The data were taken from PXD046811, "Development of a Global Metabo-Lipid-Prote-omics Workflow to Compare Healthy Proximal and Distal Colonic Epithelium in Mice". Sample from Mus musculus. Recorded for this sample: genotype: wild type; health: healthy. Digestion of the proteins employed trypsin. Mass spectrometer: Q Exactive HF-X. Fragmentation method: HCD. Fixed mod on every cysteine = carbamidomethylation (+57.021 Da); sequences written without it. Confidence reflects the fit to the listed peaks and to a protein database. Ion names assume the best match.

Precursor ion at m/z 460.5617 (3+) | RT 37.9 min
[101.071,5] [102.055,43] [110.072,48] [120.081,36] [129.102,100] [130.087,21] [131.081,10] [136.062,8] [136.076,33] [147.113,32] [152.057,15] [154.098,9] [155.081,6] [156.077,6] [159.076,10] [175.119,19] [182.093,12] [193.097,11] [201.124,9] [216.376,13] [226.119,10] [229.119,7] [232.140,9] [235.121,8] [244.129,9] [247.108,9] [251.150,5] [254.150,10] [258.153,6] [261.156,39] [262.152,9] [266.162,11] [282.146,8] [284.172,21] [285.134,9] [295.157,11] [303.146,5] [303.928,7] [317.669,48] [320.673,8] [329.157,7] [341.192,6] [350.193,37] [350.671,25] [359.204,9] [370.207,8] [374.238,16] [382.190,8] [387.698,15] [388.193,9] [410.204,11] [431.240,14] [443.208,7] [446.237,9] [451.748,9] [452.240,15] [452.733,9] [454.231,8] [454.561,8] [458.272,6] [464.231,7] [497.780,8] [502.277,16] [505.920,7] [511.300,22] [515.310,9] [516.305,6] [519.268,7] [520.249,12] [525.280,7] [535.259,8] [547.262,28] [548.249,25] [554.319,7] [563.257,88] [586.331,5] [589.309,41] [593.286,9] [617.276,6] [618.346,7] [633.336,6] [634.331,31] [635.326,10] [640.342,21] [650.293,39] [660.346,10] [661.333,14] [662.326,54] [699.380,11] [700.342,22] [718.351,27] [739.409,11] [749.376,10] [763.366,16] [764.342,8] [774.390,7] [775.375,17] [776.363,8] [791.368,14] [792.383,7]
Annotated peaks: {"y1 +K": 147.113, "y2 +H": 284.172, "y3 +F": 431.240, "y4 +A": 502.277, "y5 +S": 589.309, "y5++": 295.157, "y6 +E": 718.351, "b5": 563.257, "b6 +V": 662.326, "b7 +E": 791.368, "y1-H2O": 129.102, "y1-NH3": 130.087, "y2-H2O": 266.162, "y6-H2O": 700.342, "y6-H2O++": 350.671, "b2-NH3": 303.146, "a5": 535.259, "a6": 634.331, "precursor-H2O+++": 454.561, "imm. E": 102.055, "imm. H": 110.072, "imm. F": 120.081, "imm. Y": 136.076}
Candidate: YREGGVESAFHK (very strong)
Mods: none
Monoisotopic mass: 1378.6630 Da
Precursor mass error: +0.2 ppm
Intensity explained: 44%
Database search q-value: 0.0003
Observed mass: 1378.663 Da
Stretches of unproven order: Y1-G5